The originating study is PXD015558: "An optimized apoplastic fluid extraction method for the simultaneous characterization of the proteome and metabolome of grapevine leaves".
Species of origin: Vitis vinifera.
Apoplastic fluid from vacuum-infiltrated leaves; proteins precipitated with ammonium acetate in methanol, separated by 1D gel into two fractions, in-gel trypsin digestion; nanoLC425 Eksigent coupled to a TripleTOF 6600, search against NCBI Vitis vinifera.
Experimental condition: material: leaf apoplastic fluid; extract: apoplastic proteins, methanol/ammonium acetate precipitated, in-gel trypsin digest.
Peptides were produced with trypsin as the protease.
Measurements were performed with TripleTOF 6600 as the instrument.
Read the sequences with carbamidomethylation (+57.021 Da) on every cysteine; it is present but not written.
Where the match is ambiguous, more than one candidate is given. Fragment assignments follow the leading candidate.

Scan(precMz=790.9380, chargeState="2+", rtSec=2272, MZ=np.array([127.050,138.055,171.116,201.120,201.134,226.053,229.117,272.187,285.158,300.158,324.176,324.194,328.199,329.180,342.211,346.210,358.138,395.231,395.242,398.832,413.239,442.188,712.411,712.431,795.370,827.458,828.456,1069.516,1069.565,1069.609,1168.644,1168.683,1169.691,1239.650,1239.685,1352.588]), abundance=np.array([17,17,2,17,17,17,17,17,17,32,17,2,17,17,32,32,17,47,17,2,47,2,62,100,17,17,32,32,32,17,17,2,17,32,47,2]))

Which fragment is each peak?
346.210  y3
712.431  y7
827.458  y8
1069.565  y10
1168.644  y11
1239.685  y12
229.117  b2
342.211  b3
413.239  b4
328.199  y3-H2O
329.180  y3-NH3
324.194  b3-H2O
395.231  b4-H2O
201.120  a2
171.116  internal-AV
285.158  internal-AVN
358.138  internal-NQD

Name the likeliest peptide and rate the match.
{"EVIAVNQDPLGVQAK": "confident"}

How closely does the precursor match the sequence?
The theoretical m/z is 790.9358, which gives an error of +2.8 ppm.

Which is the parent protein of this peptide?
Alpha-galactosidase (VitviT2T_016179, A0ABY9CPX6), residues 308 to 322; it is shared, with other genes numbering 2.

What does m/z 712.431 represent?
That's y7 at m/z 712.431, in other words the last 7 residues (PLGVQAK), charge 1+.

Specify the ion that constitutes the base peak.
Assignment for m/z 712.431: y7, i.e. the last 7 residues (PLGVQAK), charge 1+.